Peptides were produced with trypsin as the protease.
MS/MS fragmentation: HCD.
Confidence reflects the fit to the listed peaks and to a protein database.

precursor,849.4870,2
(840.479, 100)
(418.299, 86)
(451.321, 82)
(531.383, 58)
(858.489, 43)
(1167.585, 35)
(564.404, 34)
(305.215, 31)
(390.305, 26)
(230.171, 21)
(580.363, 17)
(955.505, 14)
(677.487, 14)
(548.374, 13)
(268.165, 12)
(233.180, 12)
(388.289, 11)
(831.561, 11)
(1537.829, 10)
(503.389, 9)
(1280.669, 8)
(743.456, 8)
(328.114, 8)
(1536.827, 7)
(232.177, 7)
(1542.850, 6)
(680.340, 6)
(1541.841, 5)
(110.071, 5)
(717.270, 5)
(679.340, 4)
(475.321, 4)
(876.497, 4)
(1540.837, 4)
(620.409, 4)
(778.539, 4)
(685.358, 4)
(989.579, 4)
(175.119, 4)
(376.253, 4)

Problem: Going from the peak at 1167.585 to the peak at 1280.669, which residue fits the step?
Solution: The observed gap, 113.084, agrees with the residue mass of leucine or isoleucine (L/I), 113.084.

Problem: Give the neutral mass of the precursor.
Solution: 1696.959 Da; that is (m/z − 1.00728) times 2.

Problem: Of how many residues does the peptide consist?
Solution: Residue count: 9.

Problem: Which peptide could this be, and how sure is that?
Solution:
  [+304.2071]-LLPDDPYEK[+304.2071] (very strong)

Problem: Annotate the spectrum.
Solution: y1 = 451.321 | y2 = 580.363 | y4 = 840.479 | y5 = 955.505 | y7 = 1167.585 | y8 = 1280.669 | b1 = 418.299 | b2 = 531.383 | b4 = 743.456 | b5 = 858.489 | a1 = 390.305 | a2 = 503.389 | int. PDD = 328.114 | int. PDDPYE = 717.270 | cleaved tag = 305.215

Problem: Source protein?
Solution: Glutathione S-transferase omega-1 (GSTO1, P78417), residues 102 to 110.

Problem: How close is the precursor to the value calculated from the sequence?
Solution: Calculated m/z: 849.4839; error: +3.6 ppm.